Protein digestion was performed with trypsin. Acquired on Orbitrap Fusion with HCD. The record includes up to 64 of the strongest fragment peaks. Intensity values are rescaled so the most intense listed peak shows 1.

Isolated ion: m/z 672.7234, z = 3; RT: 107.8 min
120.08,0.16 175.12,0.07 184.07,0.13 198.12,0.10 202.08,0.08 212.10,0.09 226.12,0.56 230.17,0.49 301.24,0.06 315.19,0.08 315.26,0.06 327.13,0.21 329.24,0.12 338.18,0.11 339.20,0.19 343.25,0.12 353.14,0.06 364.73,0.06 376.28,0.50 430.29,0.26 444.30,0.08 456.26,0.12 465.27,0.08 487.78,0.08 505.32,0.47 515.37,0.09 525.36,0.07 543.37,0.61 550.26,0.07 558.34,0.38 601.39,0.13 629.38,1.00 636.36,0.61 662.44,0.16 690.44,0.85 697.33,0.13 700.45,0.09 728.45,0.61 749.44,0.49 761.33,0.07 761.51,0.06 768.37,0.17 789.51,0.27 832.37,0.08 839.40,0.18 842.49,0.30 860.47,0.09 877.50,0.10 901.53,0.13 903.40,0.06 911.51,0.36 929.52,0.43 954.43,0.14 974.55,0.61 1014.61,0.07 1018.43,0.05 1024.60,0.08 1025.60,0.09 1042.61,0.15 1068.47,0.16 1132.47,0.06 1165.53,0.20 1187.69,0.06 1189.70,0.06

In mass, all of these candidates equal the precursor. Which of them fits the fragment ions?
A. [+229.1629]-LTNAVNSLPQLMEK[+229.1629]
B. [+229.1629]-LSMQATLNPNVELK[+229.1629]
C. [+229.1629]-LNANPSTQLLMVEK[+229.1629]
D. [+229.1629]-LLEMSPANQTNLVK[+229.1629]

A. A count of matched b and y ions gives 15 for A, 5 for B, 3 for C and 2 for D.

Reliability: 99%
Peak assignments:
m/z 184.07: int. NS-H2O
m/z 198.12: int. PQ-CO
m/z 202.08: int. NS
m/z 226.12: int. PQ
m/z 230.17: whole tag
m/z 315.26: a1
m/z 339.20: int. LPQ
m/z 343.25: b1
m/z 376.28: y1
m/z 444.30: b2
m/z 487.78: y6++
m/z 505.32: y2
m/z 558.34: b3
m/z 601.39: a4
m/z 629.38: b4
m/z 636.36: y3
m/z 700.45: a5
m/z 728.45: b5
m/z 749.44: y4
m/z 842.49: b6
m/z 860.47: y5-NH3
m/z 877.50: y5
m/z 901.53: a7
m/z 911.51: b7-H2O
m/z 929.52: b7
m/z 974.55: y6
m/z 1014.61: a8
m/z 1024.60: b8-H2O
m/z 1025.60: b8-H2O 13C
m/z 1042.61: b8
Probable co-eluting peptide: [+229.1629]-VTLFVPNDAAFM[+15.9949]EYR, 3+, precursor 673.35. Ions: y1 175.12, y2 338.18, b2 430.29, b3 543.37, b4 690.44, y5 761.33, b5 789.51, y6 832.37, y7 903.40, y8 1018.43, y9 1132.47